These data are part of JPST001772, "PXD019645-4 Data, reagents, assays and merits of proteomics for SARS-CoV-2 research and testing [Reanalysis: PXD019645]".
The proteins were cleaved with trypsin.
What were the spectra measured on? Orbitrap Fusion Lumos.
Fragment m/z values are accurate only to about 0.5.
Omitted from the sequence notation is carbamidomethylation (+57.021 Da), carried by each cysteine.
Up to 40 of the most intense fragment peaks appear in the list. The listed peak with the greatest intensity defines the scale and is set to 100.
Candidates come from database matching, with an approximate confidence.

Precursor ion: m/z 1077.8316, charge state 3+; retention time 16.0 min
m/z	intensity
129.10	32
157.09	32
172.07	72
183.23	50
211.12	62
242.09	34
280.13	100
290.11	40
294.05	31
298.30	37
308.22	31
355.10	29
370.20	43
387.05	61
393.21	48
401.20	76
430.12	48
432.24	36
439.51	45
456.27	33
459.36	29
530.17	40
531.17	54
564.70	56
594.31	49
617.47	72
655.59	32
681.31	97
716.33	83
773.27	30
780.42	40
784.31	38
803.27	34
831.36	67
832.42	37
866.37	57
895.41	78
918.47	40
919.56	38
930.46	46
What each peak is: 157.09 y1-H2O+, 355.10 b3-H2O+, 594.31 y5+, 681.31 y6+, 716.33 b7+, 780.42 y7+, 831.36 y14++, 866.37 b16++, 895.41 y8+, 918.47 b9+
Shortlist:
* KLMSANASDLPLSIECFMNDVDVSGTM(+15.99)NR [good, 90%]
Elemental formula: C133H219N37O48S4
Monoisotopic mass: 3230.4716 Da
Intensity explained: 29%
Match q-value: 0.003
Precursor neutral mass: 3230.473 Da